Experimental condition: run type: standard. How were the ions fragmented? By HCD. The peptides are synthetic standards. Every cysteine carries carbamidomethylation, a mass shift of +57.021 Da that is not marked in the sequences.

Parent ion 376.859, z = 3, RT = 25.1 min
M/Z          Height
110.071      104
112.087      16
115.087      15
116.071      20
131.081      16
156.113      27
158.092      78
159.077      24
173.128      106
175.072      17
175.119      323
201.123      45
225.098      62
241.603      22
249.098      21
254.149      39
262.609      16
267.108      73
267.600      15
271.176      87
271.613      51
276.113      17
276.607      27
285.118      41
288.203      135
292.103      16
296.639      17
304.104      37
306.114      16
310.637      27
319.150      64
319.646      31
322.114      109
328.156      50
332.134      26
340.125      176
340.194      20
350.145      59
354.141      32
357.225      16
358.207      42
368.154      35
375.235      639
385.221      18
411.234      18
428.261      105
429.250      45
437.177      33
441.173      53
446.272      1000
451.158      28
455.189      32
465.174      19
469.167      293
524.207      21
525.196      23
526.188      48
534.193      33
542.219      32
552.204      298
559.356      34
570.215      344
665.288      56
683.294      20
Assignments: y1 at 175.119 | y2 at 288.203 | y3 at 375.235 | y4 at 446.272 | y5 at 559.356 | b3 at 340.125 | b4 at 469.167 | b5 at 570.215 | b6 at 683.294 | y1-NH3 at 158.092 | y2-NH3 at 271.176 | y3-H2O at 357.225 | y3-NH3 at 358.207 | y4-H2O at 428.261 | y4-NH3 at 429.250 | b3-H2O at 322.114 | b4-H2O at 451.158 | b5-H2O at 552.204 | b5-H2O^2 at 276.607 | b6-H2O at 665.288 | a2 at 175.072 | a4 at 441.173 | a5 at 542.219 | int AS-CO at 131.081 | int AS at 159.077 | int SL-CO at 173.128 | int SL at 201.123 | int SH at 225.098 | int HE-H2O at 249.098 | int HE at 267.108 | int HET-H2O at 350.145 | int SHE at 354.141 | int HET at 368.154 | int SHET at 455.189 | imm(H) at 110.071 | imm(R-NH3) at 112.087
Proposed peptides:
1. DSHETIASLR 0.99
Mods: none
Calculated mass: 1127.5571 Da
Matched intensity: 85%
Bond coverage: 7 of 9
Observed mass: 1127.555 Da
Order not fixed by the main ion series: D1-H3